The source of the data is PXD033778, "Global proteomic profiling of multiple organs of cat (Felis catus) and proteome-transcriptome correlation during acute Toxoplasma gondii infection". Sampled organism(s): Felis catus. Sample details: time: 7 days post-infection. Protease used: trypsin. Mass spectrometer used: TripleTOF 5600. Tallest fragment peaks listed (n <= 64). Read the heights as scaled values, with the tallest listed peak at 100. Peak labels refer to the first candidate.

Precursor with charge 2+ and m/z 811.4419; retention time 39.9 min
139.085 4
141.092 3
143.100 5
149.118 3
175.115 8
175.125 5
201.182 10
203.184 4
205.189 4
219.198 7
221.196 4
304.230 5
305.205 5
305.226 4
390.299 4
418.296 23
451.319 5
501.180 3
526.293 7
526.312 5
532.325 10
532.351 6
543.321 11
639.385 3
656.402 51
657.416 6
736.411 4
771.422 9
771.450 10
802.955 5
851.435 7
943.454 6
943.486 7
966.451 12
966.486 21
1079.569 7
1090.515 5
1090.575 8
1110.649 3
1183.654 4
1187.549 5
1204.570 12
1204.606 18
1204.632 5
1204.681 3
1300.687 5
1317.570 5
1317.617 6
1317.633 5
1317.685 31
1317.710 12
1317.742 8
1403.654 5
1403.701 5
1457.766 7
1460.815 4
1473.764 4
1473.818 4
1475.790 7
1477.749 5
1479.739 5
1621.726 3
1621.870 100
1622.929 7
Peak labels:
- 543.321: y(5)
- 656.402: y(6) +I
- 771.422: y(7) +D
- 943.486: y(9) +GD
- 1204.606: y(11) +NF
- 418.296: b(1) +[iTRAQ8plex]-L
- 966.486: b(6)
- 1079.569: b(7) +I
- 526.293: y(5)-NH3
- 639.385: y(6)-NH3
- 1187.549: y(11)-NH3
- 1317.685: b(10)-NH3
- 390.299: a(1)
Peptide matches:
1. [iTRAQ8plex]-LNFGDDIPSALR - high, 90%
PTMs: an iTRAQ 8-plex tag on the N-terminus; Error: -5.3 ppm; Explained intensity: 33%; Bonds covered: 5 of 11; Source protein: E3 ubiquitin-protein ligase CHIP (STUB1, A0ABI7WL20); Location: 129-140; Protein's organism: Felis catus; Stretches of unproven order: N2-F3, G4-D5, P8-R12